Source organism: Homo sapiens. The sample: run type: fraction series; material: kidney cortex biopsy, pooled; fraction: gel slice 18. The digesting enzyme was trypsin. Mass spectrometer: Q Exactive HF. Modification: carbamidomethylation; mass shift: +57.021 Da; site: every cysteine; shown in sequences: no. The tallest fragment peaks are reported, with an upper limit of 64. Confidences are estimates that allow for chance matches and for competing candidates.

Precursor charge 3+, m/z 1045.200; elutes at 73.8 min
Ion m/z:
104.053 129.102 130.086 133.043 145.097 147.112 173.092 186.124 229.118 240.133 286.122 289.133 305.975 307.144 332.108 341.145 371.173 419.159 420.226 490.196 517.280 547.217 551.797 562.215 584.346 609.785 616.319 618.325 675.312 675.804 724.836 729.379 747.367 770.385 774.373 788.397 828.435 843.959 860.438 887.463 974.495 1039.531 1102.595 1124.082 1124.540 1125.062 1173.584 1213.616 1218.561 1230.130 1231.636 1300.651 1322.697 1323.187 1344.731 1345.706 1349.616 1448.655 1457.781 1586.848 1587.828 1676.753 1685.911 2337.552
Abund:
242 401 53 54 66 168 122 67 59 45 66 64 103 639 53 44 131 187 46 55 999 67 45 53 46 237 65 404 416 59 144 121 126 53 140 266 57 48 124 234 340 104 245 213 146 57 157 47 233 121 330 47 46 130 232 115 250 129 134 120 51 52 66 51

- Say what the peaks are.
  y1	147.112
y2	307.144
y3	420.226
y4	517.280
y5	618.325
y6	747.367
y9	1102.595
y9++	551.797
y10	1231.636
y10++	616.319
y11	1344.731
y12	1457.781
y13	1586.848
y14	1685.911
y20++	1173.584
y21++	1230.130
y23++	1322.697
b2	173.092
b4	419.159
b5	490.196
b6	547.217
b7	675.312
b8	788.397
b9	887.463
b10	974.495
b12	1218.561
b12++	609.785
b13	1349.616
b14	1448.655
b14++	724.836
b15++	774.373
y1-H2O	129.102
y1-NH3	130.086
y2-H2O	289.133
y10-H2O	1213.616
b3-H2O	286.122
b8-H2O	770.385
b24-NH3++	1300.651
a2	145.097
prec-NH3+++	1039.531
int(GK)	186.124
int(VE)	229.118
int(SDE)	332.108
int(PLC)	371.173
Imm-M	104.053
Imm-C(cam)	133.043
y23++ iso1	1323.187

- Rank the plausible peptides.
  ATMDAGKLVSDEMVVELIEKNLETPLCK
ID confidence: secure, 99%

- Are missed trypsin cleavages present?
  Missed cleavages: 2; C-terminal to K7 and K20.

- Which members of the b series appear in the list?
  b2, b4, b5, b6, b7, b8, b9, b10, b12, b13, b14 and b15.

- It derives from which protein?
  Adenylate kinase 2, mitochondrial (AK2, P54819), residues 66 to 93.